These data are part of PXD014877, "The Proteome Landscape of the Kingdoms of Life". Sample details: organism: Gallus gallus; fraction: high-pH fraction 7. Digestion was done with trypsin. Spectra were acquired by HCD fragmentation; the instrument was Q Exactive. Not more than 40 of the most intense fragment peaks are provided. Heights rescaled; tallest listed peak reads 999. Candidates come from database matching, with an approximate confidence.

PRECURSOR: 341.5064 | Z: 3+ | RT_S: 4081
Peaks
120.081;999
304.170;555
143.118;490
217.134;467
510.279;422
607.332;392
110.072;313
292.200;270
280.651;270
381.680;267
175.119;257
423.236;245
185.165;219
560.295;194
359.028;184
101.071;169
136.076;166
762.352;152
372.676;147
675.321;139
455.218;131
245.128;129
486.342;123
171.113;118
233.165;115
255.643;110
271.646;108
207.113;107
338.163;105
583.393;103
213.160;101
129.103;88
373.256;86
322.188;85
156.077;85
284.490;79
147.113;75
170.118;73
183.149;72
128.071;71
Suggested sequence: LFSDHTFR - 99%
Mods: none; Precursor error: -0.7 ppm; Bonds covered: 7 of 7; Neutral mass: 1021.497 Da; Specificity: one end was not made by the enzyme; Order taken from the database: none
Ions assigned: y1 175.119, y2 322.188, y3 423.236, y4 560.295, y4^2+ 280.651, y5 675.321, y5^2+ 338.163, y6 762.352, y6^2+ 381.680, y7^2+ 455.218, y4-H2O^2+ 271.646, y6-H2O^2+ 372.676, a2 233.165, Imm-H 110.072, Imm-F 120.081